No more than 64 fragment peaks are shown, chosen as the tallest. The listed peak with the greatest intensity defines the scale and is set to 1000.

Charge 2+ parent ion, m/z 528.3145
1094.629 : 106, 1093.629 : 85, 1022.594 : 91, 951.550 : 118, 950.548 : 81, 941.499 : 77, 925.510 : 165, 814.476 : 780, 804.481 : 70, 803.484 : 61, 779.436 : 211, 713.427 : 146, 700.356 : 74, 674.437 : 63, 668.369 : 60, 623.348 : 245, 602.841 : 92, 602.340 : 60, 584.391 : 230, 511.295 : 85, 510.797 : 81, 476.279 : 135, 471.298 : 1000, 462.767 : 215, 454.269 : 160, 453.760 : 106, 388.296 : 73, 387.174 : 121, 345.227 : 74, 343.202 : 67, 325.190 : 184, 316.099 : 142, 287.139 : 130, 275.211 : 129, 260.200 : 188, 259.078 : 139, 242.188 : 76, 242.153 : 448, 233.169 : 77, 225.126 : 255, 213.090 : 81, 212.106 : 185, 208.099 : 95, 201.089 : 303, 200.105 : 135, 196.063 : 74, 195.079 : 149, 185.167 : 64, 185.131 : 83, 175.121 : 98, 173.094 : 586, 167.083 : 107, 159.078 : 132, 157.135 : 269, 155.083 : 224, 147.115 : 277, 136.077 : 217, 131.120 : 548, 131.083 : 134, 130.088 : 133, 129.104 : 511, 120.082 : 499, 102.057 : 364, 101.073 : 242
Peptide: LQTELPNLK
Match confidence: 0.99
Modifications: none | Formula: C47H82N12O15 | Theoretical neutral mass: 1054.6023 Da | Precursor error: +11.5 ppm | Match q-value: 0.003 | From protein: YhgE/Pip domain-containing protein (KIJ07_01150, A0ABS7V1L0) | Location: 416-424 | Organism: Leuconostoc gelidum | Observed mass: 1054.614 Da
Explained peaks:
1094.629 : 106 [?], 1093.629 : 85 [?], 1022.594 : 91 [?], 951.550 : 118 [?], 950.548 : 81 [?], 941.499 : 77 [?], 925.510 : 165 [y8-NH3], 814.476 : 780 [y7], 804.481 : 70 [?], 803.484 : 61 [?], 779.436 : 211 [?], 713.427 : 146 [y6], 700.356 : 74 [?], 674.437 : 63 [?], 668.369 : 60 [?], 623.348 : 245 [?], 602.841 : 92 [?], 602.340 : 60 [?], 584.391 : 230 [?], 511.295 : 85 [?], 510.797 : 81 [?], 476.279 : 135 [?], 471.298 : 1000 [y4], 462.767 : 215 [y8-H2O++], 454.269 : 160 [y4-NH3], 453.760 : 106 [?], 388.296 : 73 [?], 387.174 : 121 [?], 345.227 : 74 [?], 343.202 : 67 [b3], 325.190 : 184 [b3-H2O], 316.099 : 142 [?], 287.139 : 130 [?], 275.211 : 129 [?], 260.200 : 188 [y2], 259.078 : 139 [?], 242.188 : 76 [y2-H2O], 242.153 : 448 [b2], 233.169 : 77 [?], 225.126 : 255 [b2-NH3], 213.090 : 81 [?], 212.106 : 185 [?], 208.099 : 95 [?], 201.089 : 303 [?], 200.105 : 135 [?], 196.063 : 74 [?], 195.079 : 149 [?], 185.167 : 64 [?], 185.131 : 83 [?], 175.121 : 98 [?], 173.094 : 586 [?], 167.083 : 107 [?], 159.078 : 132 [?], 157.135 : 269 [?], 155.083 : 224 [?], 147.115 : 277 [y1], 136.077 : 217 [?], 131.120 : 548 [?], 131.083 : 134 [?], 130.088 : 133 [y1-NH3], 129.104 : 511 [y1-H2O], 120.082 : 499 [?], 102.057 : 364 [immonium E], 101.073 : 242 [immonium Q]

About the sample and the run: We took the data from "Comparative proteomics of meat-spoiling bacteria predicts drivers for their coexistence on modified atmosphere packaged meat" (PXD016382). Sample details: material: bacterial cells; medium: meat simulation medium; time: exponential growth phase. The peptides come from proteins digested with trypsin. Fragmentation by HCD; spectra measured on Q Exactive HF-X.